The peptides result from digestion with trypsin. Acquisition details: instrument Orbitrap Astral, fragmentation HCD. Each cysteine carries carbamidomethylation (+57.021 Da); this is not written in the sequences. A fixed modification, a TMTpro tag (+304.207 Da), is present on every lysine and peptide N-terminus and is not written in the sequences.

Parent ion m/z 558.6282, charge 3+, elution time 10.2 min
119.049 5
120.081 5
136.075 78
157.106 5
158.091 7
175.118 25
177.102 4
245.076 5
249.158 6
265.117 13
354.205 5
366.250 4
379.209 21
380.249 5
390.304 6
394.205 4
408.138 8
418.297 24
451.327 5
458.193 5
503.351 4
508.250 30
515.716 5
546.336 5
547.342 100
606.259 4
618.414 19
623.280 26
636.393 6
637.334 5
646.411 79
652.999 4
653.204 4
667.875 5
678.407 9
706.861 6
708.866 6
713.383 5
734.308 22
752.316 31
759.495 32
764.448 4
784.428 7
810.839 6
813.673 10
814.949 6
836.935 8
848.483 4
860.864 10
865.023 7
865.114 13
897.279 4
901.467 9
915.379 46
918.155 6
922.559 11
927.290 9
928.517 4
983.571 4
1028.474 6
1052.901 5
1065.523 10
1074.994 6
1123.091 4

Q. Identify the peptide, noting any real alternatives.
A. IEVLYEDEGFR [99%]

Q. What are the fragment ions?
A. 120.081 imm. F; 136.075 imm. Y; 158.091 y1-17; 175.118 y1; 245.076 int ED; 379.209 y3; 390.304 a1; 408.138 int YED; 418.297 b1; 458.193 y7^2; 508.250 y4; 547.342 b2; 606.259 y5-17; 618.414 a3; 623.280 y5; 646.411 b3; 734.308 y6-18; 752.316 y6; 759.495 b4; 915.379 y7; 922.559 b5; 1028.474 y8

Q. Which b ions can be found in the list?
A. b1, b2, b3, b4 and b5.

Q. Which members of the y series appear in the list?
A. y1, y3, y4, y5, y6, y7 and y8.

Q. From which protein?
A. 26S proteasome non-ATPase regulatory subunit 1 (PSMD1, Q99460), residues 45 to 55.